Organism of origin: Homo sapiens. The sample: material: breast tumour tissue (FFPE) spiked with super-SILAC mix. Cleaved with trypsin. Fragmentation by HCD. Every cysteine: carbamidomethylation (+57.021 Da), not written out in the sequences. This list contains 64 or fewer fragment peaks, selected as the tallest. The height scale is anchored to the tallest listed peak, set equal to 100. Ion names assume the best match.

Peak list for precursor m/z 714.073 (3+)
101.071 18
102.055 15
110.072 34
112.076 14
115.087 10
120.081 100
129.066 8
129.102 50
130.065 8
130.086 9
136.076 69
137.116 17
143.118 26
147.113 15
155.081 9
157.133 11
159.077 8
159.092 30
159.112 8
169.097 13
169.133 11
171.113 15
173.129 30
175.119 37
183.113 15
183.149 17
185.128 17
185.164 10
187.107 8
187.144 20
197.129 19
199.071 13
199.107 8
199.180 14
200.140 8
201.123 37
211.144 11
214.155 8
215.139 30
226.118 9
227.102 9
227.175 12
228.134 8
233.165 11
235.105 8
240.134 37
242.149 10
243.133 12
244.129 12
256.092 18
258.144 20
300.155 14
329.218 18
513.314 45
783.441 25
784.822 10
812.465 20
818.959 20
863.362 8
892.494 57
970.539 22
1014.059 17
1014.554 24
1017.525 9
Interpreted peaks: 175.119 y1 | 513.314 y5 | 812.465 y8 | 783.441 y15(2+) | 818.959 y16(2+) | 892.494 y17(2+) | 970.539 y19(2+) | 1014.059 y20(2+) | 201.123 b2 | 258.144 b3 | 183.113 b2-H2O | 240.134 b3-H2O | 173.129 a2 | 226.118 internal-SGV-H2O | 228.134 internal-AGV | 242.149 internal-ALG | 244.129 internal-SGV | 300.155 internal-GLE | 101.071 imm Q | 102.055 imm E | 120.081 imm F | 1014.554 y20(2+) iso1
Best candidate: LSGVFAGVREQALGLEPALGR (fairly high)
Modified residues: none; Chemical formula: C95H158N28O28; Calculated monoisotopic mass: 2139.1800 Da; Intensity explained: 47%; From protein: Hormone-sensitive lipase (LIPE, Q05469); Protein positions: 334-354; Protein's organism: Homo sapiens; Stretches of unproven order: G7-L13, G14-E16, P17-G20